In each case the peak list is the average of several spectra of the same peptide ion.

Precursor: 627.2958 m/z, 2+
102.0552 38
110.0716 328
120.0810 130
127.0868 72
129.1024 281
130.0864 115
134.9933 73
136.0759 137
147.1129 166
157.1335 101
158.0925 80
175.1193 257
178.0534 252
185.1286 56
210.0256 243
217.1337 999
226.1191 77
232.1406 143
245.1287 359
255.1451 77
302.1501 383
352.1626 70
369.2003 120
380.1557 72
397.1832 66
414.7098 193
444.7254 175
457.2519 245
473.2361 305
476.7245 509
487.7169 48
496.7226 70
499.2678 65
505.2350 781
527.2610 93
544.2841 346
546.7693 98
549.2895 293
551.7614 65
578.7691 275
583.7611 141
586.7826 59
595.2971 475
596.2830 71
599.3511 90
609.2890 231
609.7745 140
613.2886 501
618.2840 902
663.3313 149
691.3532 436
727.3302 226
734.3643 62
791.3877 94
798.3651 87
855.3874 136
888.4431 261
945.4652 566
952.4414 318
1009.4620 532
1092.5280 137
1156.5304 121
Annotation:
175.1193 y1 +R
232.1406 y2 +G
369.2003 y3 +H
613.2886 y5 +PM[Oxidation]
727.3302 y6 +N
798.3651 y7 +A
855.3874 y8 +G
952.4414 y9 +P
476.7245 y9²⁺
1009.4620 y10 +G
505.2350 y10²⁺
1156.5304 y11 +F
578.7691 y11²⁺
245.1287 b2 +PF
302.1501 b3 +G
527.2610 b6 +PGA
158.0925 y1-NH3
549.2895 y5-CH4SO
663.3313 y6-CH4SO
734.3643 y7-CH4SO
791.3877 y8-CH4SO
888.4431 y9-CH4SO
444.7254 y9-CH4SO²⁺
945.4652 y10-CH4SO
473.2361 y10-CH4SO²⁺
496.7226 y10-NH3²⁺
1092.5280 y11-CH4SO
546.7693 y11-CH4SO²⁺
217.1337 a2
499.2678 a6
595.2971 parent-CH4SO²⁺
618.2840 parent-H2O²⁺
226.1191 internal PGA
110.0716 imm H
120.0810 imm F
Call: PFGPGANPM[Oxidation]HGR (confidence 99%)
Modifications: oxidation on M9
Elemental formula: C54H80N18O15S
Intensity explained: 72%
Bonds covered: 10 of 11
Protein match: Formate acetyltransferase 1 (pflB, P09373)
Residues the ladder does not order: P8-M9

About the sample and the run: The sample comes from Escherichia coli. For these spectra the fragmentation method was HCD.